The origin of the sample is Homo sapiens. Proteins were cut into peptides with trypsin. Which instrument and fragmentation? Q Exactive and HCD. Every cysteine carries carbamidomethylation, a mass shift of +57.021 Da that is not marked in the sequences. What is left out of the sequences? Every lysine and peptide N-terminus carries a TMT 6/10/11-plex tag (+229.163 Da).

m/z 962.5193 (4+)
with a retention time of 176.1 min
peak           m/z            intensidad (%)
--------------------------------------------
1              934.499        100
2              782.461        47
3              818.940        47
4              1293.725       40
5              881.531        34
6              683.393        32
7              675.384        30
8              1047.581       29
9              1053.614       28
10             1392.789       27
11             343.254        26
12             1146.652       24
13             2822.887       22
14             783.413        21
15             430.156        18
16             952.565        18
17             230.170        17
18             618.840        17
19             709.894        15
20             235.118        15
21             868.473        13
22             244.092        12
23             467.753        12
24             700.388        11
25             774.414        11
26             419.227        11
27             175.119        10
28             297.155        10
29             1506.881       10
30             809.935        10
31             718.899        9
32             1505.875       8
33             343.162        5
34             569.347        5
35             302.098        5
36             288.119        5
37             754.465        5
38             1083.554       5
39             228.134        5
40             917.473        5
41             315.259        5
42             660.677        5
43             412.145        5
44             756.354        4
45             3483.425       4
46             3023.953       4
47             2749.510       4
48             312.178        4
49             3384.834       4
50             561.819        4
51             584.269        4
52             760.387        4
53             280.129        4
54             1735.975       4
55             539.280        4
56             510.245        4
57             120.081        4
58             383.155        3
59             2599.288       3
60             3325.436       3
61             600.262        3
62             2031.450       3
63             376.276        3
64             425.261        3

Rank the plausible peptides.
LPENVVAM[Oxidation]SNLSEAVQDADLLVFVIPHQFIHR
Confidence: 0.99
Alternative assignments: none close

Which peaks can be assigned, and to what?
175.119 [y1] | 312.178 [y2] | 425.261 [y3] | 700.388 [y5] | 419.227 [y6^2] | 934.499 [y7] | 467.753 [y7^2] | 1047.581 [y8] | 1146.652 [y9] | 1293.725 [y10] | 1392.789 [y11] | 1505.875 [y12] | 343.254 [b1] | 569.347 [b3] | 683.393 [b4] | 782.461 [b5] | 881.531 [b6] | 952.565 [b7] | 917.473 [y7-NH3] | 315.259 [a1] | 754.465 [a5] | 228.134 [int NL] | 235.118 [int PH] | 244.092 [int EN] | 288.119 [int SEA] | 302.098 [int DAD] | 343.162 [int ENV] | 430.156 [int QDAD] | 510.245 [int PHQF] | 539.280 [int PENVV] | 760.387 [int PHQFIH] | 120.081 [F immonium] | 230.170 [intact tag] | 1506.881 [y12 M+1]

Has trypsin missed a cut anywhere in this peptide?
It has none.